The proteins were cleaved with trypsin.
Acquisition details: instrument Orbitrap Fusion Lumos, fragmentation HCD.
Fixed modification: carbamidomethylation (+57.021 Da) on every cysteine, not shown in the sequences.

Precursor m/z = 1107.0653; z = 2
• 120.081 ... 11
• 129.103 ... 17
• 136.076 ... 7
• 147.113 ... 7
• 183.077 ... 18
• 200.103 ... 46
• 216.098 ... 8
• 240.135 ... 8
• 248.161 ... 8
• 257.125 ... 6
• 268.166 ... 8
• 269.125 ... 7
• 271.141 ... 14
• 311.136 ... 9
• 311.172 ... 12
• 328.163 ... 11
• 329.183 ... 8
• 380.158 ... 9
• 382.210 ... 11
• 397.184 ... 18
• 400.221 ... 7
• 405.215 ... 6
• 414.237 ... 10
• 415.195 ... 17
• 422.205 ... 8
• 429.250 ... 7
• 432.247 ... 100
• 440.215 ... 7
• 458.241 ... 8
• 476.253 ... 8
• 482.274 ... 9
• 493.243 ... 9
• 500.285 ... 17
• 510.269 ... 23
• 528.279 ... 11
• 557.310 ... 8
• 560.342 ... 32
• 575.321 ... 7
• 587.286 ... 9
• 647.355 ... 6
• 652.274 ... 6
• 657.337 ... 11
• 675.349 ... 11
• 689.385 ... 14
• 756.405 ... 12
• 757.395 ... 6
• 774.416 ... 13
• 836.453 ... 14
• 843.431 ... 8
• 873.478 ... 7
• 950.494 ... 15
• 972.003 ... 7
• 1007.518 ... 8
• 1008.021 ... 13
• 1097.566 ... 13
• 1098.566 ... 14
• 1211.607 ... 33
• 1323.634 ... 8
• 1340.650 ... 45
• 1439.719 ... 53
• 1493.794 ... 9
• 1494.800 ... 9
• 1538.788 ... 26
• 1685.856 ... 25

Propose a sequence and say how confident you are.
AQAGSIFVVENFNFEKPSTK
Probability: 99%
Also possible: none found

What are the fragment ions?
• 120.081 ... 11 immonium F
• 129.103 ... 17 y1-H2O
• 136.076 ... 7 none
• 147.113 ... 7 y1
• 183.077 ... 18 b2-NH3
• 200.103 ... 46 b2
• 216.098 ... 8 int(AGS)
• 240.135 ... 8 none
• 248.161 ... 8 y2
• 257.125 ... 6 int(QAG)
• 268.166 ... 8 none
• 269.125 ... 7 none
• 271.141 ... 14 b3
• 311.136 ... 9 b4-NH3
• 311.172 ... 12 none
• 328.163 ... 11 b4
• 329.183 ... 8 int(AGSI)
• 380.158 ... 9 none
• 382.210 ... 11 none
• 397.184 ... 18 b5-H2O
• 400.221 ... 7 none
• 405.215 ... 6 int(FEK)
• 414.237 ... 10 y4-H2O
• 415.195 ... 17 b5
• 422.205 ... 8 none
• 429.250 ... 7 none
• 432.247 ... 100 y4
• 440.215 ... 7 none
• 458.241 ... 8 none
• 476.253 ... 8 none
• 482.274 ... 9 none
• 493.243 ... 9 none
• 500.285 ... 17 a6
• 510.269 ... 23 b6-H2O
• 528.279 ... 11 b6
• 557.310 ... 8 none
• 560.342 ... 32 y5
• 575.321 ... 7 none
• 587.286 ... 9 none
• 647.355 ... 6 a7
• 652.274 ... 6 none
• 657.337 ... 11 b7-H2O
• 675.349 ... 11 b7
• 689.385 ... 14 y6
• 756.405 ... 12 b8-H2O
• 757.395 ... 6 b8-NH3
• 774.416 ... 13 b8
• 836.453 ... 14 y7
• 843.431 ... 8 y14++
• 873.478 ... 7 b9
• 950.494 ... 15 y8
• 972.003 ... 7 y17++
• 1007.518 ... 8 y18++
• 1008.021 ... 13 y18++ isotope
• 1097.566 ... 13 y9
• 1098.566 ... 14 y9 isotope
• 1211.607 ... 33 y10
• 1323.634 ... 8 y11-NH3
• 1340.650 ... 45 y11
• 1439.719 ... 53 y12
• 1493.794 ... 9 none
• 1494.800 ... 9 none
• 1538.788 ... 26 y13
• 1685.856 ... 25 y14

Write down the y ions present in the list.
y1, y2, y4, y5, y6, y7, y8, y9, y10, y11, y12, y13, y14, y17 and y18.

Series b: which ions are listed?
b2, b3, b4, b5, b6, b7, b8 and b9.